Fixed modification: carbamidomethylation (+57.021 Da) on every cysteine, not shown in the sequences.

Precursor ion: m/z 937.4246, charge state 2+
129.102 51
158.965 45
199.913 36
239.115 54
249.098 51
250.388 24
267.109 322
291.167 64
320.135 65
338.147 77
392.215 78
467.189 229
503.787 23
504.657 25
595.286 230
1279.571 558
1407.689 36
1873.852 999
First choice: HEAEKPETSENTETSGK - 90%
Mods: none | Precursor mass error: +0.5 ppm | Backbone bonds with an ion: 6 of 16 | From protein: LIM domain and actin-binding protein 1 (Lima1, Q9ERG0) | Position in protein: 170-186 | Taxon: Mus musculus | Stretches of unproven order: H1-E2, P6-E13, S15-K17
Matched peaks: 1873.85: p | 1279.57: y12 | 267.11: b2 | 595.29: b5 | 467.19: b4 | 392.22: y4 | 338.15: b3 | 320.14: b3-H2O | 291.17: y3 | 239.12: a2 | 249.10: b2-H2O | 129.10: y1-H2O

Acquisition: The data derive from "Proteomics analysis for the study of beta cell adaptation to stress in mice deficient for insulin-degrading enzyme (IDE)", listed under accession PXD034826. The biological material was derived from Mus musculus. Experimental condition: strain: NOD; material: pancreatic islets. Protease for the digest: trypsin. The mass spectrometer was timsTOF. Peaks come from MaxQuant's processed lists, in which most multiply charged fragments are given as 1+.